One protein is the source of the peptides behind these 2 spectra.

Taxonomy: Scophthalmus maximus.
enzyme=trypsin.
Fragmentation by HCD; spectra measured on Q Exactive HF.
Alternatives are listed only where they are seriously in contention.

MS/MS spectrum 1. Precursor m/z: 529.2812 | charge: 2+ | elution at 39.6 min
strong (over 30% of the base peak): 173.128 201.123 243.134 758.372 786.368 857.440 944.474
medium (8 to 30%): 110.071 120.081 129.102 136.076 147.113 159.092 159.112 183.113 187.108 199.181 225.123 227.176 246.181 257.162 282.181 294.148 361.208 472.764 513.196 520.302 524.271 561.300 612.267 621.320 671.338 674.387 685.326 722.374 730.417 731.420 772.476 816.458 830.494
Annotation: y1 +K (147.11), y2 +V (246.18), y3 +D (361.21), y4 +Y (524.27), y5 +F (671.34), y6 +S (758.37), y7 +V (857.44), y8 +S (944.47), b2 +IS (201.12), y1-H2O (129.10), b2-H2O (183.11), b3-H2O (282.18), a2 (173.13), internal SV-CO (159.11), internal SV (187.11), internal SFYD (513.20), imm. F (120.08), imm. Y (136.08)
Ranking: {"ISVSFYDVK": 0.99}

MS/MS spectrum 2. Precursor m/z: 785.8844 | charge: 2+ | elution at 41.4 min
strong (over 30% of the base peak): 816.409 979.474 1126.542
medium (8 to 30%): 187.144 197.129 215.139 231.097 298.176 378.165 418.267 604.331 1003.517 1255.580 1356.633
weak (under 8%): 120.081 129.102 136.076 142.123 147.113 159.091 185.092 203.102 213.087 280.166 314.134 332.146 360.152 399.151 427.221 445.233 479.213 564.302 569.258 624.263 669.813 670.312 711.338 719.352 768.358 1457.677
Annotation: y1 +K (147.11), y4 +GLT (418.27), y6 +AD (604.33), y7 +D (719.35), y8 +P (816.41), y9 +Y (979.47), y10 +F (1126.54), y11 +E (1255.58), y12 +T (1356.63), y13 +T (1457.68), b2 +IT (215.14), b4 +TE (445.23), y1-H2O (129.10), y12-H2O++ (669.81), y12-NH3++ (670.31), b2-H2O (197.13), b3-H2O (298.18), b4-H2O (427.22), a2 (187.14), internal PD-CO (185.09), internal TT (203.10), internal PD (213.09), internal TE (231.10), internal TTE-H2O (314.13), internal TTE (332.15), internal TEF (378.17), internal PDAD (399.15), internal TTEF (479.21), internal PDADGL (569.26), imm. F (120.08), imm. Y (136.08)
Ranking: {"ITTEFYPDADGLTK": 0.99}

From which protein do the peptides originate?
Eukaryotic translation initiation factor 3 subunit B (EIF3B, A0A8D3CIM3).

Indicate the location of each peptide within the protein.
ITTEFYPDADGLTK (143-156), ISVSFYDVK (507-515).

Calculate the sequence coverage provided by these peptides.
Coverage = 23/733 residues = 3%.